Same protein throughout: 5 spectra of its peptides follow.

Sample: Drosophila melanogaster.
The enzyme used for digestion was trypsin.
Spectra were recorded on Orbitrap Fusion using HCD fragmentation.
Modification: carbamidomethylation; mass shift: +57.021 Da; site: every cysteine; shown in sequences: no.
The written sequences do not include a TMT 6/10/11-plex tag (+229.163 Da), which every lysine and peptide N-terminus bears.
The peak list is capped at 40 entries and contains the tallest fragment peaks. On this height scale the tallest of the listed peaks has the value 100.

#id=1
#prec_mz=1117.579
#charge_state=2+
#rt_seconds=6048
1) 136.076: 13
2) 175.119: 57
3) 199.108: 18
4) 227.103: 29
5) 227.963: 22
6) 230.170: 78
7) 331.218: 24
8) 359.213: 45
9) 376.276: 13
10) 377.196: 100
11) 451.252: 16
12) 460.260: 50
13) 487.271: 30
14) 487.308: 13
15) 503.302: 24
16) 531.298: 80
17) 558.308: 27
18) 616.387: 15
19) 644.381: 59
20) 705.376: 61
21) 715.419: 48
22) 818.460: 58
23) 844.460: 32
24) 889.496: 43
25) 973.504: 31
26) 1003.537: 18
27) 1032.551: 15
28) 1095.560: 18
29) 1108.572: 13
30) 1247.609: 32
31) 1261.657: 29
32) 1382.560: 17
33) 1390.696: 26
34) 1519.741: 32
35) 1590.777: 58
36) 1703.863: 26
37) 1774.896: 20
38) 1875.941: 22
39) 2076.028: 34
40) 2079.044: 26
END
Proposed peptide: ETALAEETQATLAALDAMR
How sure: very strong, 99%
Other contenders: none
Annotation: 377.196 (y3), 531.298 (b3), 230.170 (intact tag), 644.381 (b4), 1590.777 (y15), 175.119 (y1), 460.260 (b2), 715.419 (b5), 359.213 (b1), 844.460 (b6), 1519.741 (y14), 973.504 (b7), 1261.657 (y12), 1703.863 (y16), 1390.696 (y13), 331.218 (a1), 503.302 (a3), 1875.941 (y18), 1774.896 (y17), 1032.551 (y10), 616.387 (a4), 1108.572 (parent-H2O^2+)

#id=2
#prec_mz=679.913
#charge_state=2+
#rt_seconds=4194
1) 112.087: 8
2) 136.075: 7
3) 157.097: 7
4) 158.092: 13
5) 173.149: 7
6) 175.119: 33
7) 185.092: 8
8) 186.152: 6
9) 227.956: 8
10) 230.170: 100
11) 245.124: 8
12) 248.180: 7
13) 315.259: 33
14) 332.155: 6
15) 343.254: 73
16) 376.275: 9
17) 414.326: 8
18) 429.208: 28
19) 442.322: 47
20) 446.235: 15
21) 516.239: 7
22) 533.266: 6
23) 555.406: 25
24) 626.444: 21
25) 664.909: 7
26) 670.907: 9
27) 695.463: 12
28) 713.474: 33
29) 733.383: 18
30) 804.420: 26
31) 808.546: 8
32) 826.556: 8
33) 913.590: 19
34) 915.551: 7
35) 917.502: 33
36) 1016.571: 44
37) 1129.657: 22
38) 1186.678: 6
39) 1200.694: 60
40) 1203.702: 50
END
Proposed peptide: LVLASLSPSSR
How sure: very strong, 99%
Other contenders: none
Annotation: 230.170 (intact tag), 343.254 (b1), 442.322 (b2), 1016.571 (y10), 175.119 (y1), 713.474 (b5), 315.259 (a1), 917.502 (y9), 429.208 (y4-NH3), 804.420 (y8), 555.406 (b3), 626.444 (b4), 913.590 (b7), 733.383 (y7), 446.235 (y4), 158.092 (y1-NH3), 695.463 (b5-H2O), 670.907 (parent-H2O^2+), 245.124 (y2-NH3), 112.087 (Imm-R-NH3), 414.326 (a2), 826.556 (b6), 808.546 (b6-H2O), 185.092 (internal-SP), 157.097 (internal-SP-CO), 516.239 (y5-NH3), 533.266 (y5), 332.155 (y3-NH3)

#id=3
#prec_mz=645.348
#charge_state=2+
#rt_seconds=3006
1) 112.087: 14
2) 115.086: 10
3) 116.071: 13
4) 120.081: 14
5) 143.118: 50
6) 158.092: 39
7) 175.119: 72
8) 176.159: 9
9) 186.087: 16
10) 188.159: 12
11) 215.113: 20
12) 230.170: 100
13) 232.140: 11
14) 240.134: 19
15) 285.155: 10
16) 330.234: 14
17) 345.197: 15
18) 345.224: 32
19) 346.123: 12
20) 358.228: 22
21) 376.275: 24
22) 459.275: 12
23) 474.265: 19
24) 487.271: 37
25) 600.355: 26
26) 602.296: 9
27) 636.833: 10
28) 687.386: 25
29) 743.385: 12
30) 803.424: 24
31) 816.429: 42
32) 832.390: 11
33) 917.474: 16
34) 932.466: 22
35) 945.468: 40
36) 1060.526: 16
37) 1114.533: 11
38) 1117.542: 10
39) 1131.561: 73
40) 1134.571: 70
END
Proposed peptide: QELSEELGR
How sure: very strong, 99%
Other contenders: none
Annotation: 230.170 (intact tag), 175.119 (y1), 816.429 (b5), 945.468 (b6), 158.092 (y1-NH3), 487.271 (b2), 345.224 (y3), 600.355 (b3), 687.386 (b4), 803.424 (y7), 932.466 (y8), 358.228 (b1), 215.113 (y2-NH3), 474.265 (y4), 917.474 (a6), 112.087 (Imm-R-NH3), 330.234 (a1), 459.275 (a2), 346.123 (internal-SEE), 232.140 (y2), 636.833 (parent-NH3^2+)

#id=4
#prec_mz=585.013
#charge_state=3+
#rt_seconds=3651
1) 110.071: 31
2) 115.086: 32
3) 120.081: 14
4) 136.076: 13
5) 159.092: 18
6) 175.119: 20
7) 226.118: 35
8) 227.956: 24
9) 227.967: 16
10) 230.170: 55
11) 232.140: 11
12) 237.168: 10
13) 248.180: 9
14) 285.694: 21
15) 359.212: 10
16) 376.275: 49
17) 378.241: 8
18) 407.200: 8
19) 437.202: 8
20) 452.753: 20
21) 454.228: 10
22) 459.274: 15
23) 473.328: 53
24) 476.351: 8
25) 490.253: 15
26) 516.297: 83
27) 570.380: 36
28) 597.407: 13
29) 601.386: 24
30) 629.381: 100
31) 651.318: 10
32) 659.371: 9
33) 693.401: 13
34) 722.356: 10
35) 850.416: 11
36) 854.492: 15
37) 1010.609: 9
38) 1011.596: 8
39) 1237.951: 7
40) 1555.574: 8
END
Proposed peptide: SAAGLPQLDTPPK
How sure: very strong, 99%
Other contenders: none
Annotation: 629.381 (b5), 516.297 (b4), 230.170 (intact tag), 473.328 (y2), 376.275 (y1), 570.380 (y3), 226.118 (internal-PQ), 601.386 (a5), 285.694 (y3^2+), 854.492 (b7), 459.274 (b3), 237.168 (y2^2+), 454.228 (internal-PQLD)

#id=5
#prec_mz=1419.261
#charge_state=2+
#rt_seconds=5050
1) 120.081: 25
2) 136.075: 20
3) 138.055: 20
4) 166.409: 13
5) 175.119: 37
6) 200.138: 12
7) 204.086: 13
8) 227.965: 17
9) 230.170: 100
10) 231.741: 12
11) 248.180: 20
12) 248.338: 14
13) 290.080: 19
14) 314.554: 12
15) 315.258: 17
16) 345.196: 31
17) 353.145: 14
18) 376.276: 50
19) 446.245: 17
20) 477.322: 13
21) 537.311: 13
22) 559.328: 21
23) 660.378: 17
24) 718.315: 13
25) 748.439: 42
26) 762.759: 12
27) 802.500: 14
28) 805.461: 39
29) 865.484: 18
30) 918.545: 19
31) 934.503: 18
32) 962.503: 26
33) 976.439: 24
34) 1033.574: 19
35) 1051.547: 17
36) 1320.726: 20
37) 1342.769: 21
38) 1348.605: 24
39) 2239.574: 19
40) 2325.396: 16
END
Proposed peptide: DTLTSSQSAGNLLSSLDLGPSSTK
How sure: very strong, 99%
Other contenders: none
Annotation: 230.170 (intact tag), 376.276 (y1), 748.439 (y5), 805.461 (y6), 345.196 (b1), 962.503 (b7), 559.328 (b3), 1320.726 (y11), 918.545 (y7), 1033.574 (y8), 934.503 (a7), 446.245 (b2), 660.378 (b4), 477.322 (y2)

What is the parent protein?
Protein outspread (osp, Q27421).